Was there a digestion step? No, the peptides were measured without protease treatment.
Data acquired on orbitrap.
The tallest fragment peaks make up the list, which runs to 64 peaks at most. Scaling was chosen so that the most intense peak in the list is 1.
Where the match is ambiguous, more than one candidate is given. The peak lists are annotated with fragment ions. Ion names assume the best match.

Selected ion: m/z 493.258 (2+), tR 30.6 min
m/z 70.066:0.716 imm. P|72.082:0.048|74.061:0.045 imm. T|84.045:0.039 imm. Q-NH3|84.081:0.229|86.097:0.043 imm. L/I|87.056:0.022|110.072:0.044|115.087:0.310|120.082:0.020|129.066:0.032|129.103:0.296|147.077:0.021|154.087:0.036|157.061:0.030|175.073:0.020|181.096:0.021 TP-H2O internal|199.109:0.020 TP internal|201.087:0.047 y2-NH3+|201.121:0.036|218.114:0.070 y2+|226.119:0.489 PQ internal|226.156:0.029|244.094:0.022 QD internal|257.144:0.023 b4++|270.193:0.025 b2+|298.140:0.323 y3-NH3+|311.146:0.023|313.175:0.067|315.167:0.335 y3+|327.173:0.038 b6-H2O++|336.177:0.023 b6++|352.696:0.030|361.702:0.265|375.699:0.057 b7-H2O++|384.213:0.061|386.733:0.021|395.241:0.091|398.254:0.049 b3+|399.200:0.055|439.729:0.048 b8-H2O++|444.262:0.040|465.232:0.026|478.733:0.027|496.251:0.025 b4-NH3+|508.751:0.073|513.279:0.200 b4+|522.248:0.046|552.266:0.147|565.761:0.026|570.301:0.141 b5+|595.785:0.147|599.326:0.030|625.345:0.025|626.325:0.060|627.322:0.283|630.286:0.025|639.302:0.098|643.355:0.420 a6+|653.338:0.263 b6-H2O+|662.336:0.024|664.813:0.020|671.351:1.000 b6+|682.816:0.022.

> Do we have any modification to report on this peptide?
Nope.

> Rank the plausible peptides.
RLQDGTPQA
Assignment confidence: 99%
Other possibilities: -

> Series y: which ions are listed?
y2 and y3.